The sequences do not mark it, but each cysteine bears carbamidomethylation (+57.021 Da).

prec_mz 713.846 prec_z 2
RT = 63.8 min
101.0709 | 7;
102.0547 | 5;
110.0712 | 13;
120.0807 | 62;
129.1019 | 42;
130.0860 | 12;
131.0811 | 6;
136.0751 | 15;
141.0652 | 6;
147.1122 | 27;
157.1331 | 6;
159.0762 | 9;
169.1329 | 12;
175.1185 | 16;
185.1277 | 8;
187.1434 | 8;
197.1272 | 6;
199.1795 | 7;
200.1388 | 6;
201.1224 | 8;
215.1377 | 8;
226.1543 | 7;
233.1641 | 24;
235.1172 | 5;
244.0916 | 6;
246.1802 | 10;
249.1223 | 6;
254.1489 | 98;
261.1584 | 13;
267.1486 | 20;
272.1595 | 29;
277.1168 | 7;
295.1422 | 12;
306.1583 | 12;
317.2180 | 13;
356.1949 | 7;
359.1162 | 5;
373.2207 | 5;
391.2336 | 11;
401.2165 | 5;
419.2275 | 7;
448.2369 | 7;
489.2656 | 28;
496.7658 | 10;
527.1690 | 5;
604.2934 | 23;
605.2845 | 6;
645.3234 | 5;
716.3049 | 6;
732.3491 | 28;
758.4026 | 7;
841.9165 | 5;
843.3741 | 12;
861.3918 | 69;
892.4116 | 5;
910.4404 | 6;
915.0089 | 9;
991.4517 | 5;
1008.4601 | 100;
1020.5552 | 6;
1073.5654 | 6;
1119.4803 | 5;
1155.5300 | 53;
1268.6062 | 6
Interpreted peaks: 147.1122 is y1; 246.1802 is y2; 317.2180 is y3; 489.2656 is y5; 604.2934 is y6; 732.3491 is y7; 861.3918 is y8; 1008.4601 is y9; 1155.5300 is y10; 1268.6062 is y11; 159.0762 is b2; 272.1595 is b3; 419.2275 is b4; 129.1019 is y1-H2O; 130.0860 is y1-NH3; 843.3741 is y8-H2O; 141.0652 is b2-H2O; 254.1489 is b3-H2O; 401.2165 is b4-H2O; 131.0811 is a2; 391.2336 is a4; 187.1434 is internal TL-CO; 197.1272 is internal TL-H2O; 215.1377 is internal TL; 233.1641 is internal LF-CO; 244.0916 is internal QD; 249.1223 is internal FE-CO; 261.1584 is internal LF; 267.1486 is internal FF-CO; 277.1168 is internal FE; 295.1422 is internal FF; 359.1162 is internal DGDA; 101.0709 is immonium Q; 102.0547 is immonium E; 120.0807 is immonium F
Assignment: GTLFFEQDGDAVK, high, 99%
Elemental formula: C64H95N15O22
Matched intensity: 78%
Cleavages seen: 10 of 12
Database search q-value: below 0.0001
Source protein: Superoxide dismutase [Cu-Zn] (100116946, A0A7M7GD77)
Location: 14-26
Protein's organism: Nasonia vitripennis
Precursor neutral mass: 1425.677 Da

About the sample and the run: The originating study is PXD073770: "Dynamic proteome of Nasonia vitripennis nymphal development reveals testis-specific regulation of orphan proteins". Derived from Nasonia vitripennis. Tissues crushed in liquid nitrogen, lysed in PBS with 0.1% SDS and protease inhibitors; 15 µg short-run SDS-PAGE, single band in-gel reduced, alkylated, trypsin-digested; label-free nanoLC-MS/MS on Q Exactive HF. Enzyme used for proteolysis: trypsin. Spectrometer: Q Exactive HF.